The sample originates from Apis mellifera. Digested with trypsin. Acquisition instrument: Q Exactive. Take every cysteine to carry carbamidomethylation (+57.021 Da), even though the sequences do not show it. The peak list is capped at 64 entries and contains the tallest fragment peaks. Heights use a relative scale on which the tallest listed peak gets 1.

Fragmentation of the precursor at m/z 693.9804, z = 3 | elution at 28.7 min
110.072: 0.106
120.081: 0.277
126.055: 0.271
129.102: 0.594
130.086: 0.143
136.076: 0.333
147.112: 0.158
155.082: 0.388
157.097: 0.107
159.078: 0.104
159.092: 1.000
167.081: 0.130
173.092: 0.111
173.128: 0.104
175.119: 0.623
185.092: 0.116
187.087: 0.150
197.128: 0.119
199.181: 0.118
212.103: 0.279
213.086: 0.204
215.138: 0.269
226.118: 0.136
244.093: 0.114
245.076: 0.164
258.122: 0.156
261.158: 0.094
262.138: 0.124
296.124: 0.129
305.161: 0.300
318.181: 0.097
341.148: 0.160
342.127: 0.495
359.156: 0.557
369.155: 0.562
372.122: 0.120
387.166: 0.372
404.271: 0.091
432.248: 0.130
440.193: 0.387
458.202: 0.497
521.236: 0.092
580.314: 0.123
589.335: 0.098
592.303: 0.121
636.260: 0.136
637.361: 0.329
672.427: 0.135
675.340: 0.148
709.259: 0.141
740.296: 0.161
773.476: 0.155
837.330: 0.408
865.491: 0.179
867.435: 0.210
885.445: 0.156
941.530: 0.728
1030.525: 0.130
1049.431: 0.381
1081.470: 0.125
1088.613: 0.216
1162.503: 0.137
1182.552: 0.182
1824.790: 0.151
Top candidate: EAWAIGKEPPPNDDSNPNE
P(correct): 0.60
Measured neutral mass: 2078.919 Da
Annotation: immonium W at 159.092, a2 at 173.092, y2-H2O at 244.093, y2-NH3 at 245.076, y3-H2O at 341.148, y3-NH3 at 342.127, y3 at 359.156, b3-H2O at 369.155, b3 at 387.166, b4-H2O at 440.193, b4 at 458.202, internal PPPND at 521.236, internal PPPNDD at 636.260, b8-H2O at 867.435, b8 at 885.445